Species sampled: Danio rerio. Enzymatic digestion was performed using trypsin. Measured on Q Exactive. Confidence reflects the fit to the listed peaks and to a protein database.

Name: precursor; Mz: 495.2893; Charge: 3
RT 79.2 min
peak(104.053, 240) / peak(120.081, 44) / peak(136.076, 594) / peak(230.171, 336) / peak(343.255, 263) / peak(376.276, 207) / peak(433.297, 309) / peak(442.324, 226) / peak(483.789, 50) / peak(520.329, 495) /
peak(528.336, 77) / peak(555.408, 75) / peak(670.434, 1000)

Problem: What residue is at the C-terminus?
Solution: K, that is, lysine.

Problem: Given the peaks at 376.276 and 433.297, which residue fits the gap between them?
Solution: The spacing comes out at 57.021. That corresponds to glycine (G), residue mass 57.021.

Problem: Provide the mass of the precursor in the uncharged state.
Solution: M = (m/z − 1.00728) × 3 = 1482.846 Da.

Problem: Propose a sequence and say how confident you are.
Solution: (+229.16)-LVLDYMSGK(+229.16)
Estimated probability: 0.99
Lower-ranked matches: none

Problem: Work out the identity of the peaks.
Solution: 104.053 is imm(M); 136.076 is imm(Y); 230.171 is intact tag; 343.255 is b1; 376.276 is y1; 433.297 is y2; 442.324 is b2; 520.329 is y3; 555.408 is b3; 670.434 is b4

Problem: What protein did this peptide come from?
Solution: Alcohol dehydrogenase 8b isoform X1 (adh8b, A0AC58H0Q9), residues 331 to 339.

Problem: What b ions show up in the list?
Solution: b1, b2, b3 and b4.

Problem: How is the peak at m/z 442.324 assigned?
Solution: The peak at m/z 442.324 is b2: the first 2 residues (LV), charge 1+.